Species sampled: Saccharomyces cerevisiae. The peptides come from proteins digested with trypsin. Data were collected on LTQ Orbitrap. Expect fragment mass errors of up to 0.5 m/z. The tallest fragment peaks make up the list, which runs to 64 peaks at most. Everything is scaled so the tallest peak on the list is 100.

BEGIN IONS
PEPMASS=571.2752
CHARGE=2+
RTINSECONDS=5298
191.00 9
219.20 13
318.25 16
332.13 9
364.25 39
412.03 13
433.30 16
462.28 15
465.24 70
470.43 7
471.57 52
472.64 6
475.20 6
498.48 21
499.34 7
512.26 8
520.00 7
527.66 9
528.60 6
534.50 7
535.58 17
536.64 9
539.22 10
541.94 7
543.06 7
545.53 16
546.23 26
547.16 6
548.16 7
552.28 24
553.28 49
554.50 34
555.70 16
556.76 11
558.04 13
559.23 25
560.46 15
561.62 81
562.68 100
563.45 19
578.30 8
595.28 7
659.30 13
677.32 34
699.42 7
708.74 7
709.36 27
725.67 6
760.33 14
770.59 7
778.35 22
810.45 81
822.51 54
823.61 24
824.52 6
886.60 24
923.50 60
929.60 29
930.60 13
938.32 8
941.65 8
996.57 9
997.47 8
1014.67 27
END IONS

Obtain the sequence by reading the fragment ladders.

Precursor neutral mass is 1140.536 Da (m/z 571.2752, charge state 2+).

For the y series, read from the C-terminus and start from water plus a proton (19.018):
y? 364.25: +345.23 = an unread stretch
y? 465.24: +100.99 = T
y? 578.30: +113.06 = L/I
y? 709.36: +131.06 = M
y? 810.45: +101.09 = T
y? 923.50: +113.05 = L/I
From the end of the y ladder to the whole peptide (MH+): 218.04 = a gap, perhaps A + F, or A + M(+15.99), or M + S

From a start of one proton (1.007), the b ions read from the N-terminal end:
b2 219.20: +218.19 = a gap, perhaps A + F, or A + M(+15.99), or M + S
b3 332.13: +112.93 = L/I
b4 433.30: +101.17 = T
b6 677.32: +244.02 = a gap, perhaps D + E, or F + P, or L/I + M, or M(+15.99) + P
b7 778.35: +101.03 = T
b8 938.32: +159.97 = C(+57.02)
From: last b ion; to: whole peptide (MH+ - H2O); difference: 185.21 = a gap, perhaps A + N, or G + K/Q

That gives {218.19}LTMLTC[+57.0215]{185.21}; these steps do not settle the rest. Read L as L or I.

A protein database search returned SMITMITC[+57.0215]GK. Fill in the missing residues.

218.19: SM, 218.073 by calculation
185.21: GK, 185.116 by calculation
Its calculated mass is 1140.534 Da, and the precursor gives 1140.536.

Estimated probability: 0.99
Peak identities: 219.20 (b2) | 332.13 (b3) | 364.25 (y3) | 433.30 (b4) | 462.28 (y8++) | 465.24 (y4) | 546.23 (b5-H2O) | 547.16 (b5-H2O iso1) | 562.68 (precursor-H2O++) | 578.30 (y5) | 659.30 (b6-H2O) | 677.32 (b6) | 709.36 (y6) | 760.33 (b7-H2O) | 778.35 (b7) | 810.45 (y7) | 923.50 (y8) | 938.32 (b8)